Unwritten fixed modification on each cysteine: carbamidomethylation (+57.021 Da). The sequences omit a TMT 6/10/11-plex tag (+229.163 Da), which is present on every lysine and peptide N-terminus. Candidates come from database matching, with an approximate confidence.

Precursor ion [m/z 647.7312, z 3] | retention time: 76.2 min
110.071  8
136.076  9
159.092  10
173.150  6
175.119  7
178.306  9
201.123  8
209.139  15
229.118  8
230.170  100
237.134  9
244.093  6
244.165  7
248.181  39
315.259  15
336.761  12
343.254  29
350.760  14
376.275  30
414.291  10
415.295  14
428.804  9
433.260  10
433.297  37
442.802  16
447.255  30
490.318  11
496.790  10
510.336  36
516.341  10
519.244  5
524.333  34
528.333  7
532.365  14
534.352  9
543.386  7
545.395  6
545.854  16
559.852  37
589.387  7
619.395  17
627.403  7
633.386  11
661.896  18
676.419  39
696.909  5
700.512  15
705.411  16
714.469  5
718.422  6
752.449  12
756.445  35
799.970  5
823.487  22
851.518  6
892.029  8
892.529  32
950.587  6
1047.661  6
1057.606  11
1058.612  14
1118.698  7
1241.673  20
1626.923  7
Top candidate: LKPSYAFGSVGK, 99%
Mass error: +0.7 ppm
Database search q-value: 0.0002
Source protein: Peptidyl-prolyl cis-trans isomerase FKBP4 (Fkbp4, P30416)
Residues: 221-232
Species: Mus musculus
Cleavage: one end was not made by the enzyme
Ion assignments: 136.076 Y immonium | 230.170 intact tag | 315.259 a1 | 343.254 b1 | 350.760 b2^2 | 376.275 y1 | 433.297 y2 | 442.802 b4^2 | 524.333 b5^2 | 532.365 y3 | 559.852 b6^2 | 619.395 y4 | 633.386 b7^2 | 661.896 b8^2 | 676.419 y5 | 700.512 b2 | 705.411 b9^2 | 799.970 y11^2 | 823.487 y6 | 1047.661 b5 | 1118.698 b6 | 1241.673 y10

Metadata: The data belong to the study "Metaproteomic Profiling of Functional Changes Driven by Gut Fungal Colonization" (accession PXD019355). Sample organism: Mus musculus. Jejunal tissue lysed by bead-beating, trypsin digested, TMT 6-plex labelled, C18 nanoLC 120 min gradient, Orbitrap Fusion Lumos with MS2 and MS3 (SPS) acquisition. The sample: material: jejunal tissue. Proteolysis was carried out with trypsin. Peptides were fragmented with HCD and the spectra were recorded on Orbitrap Fusion Lumos.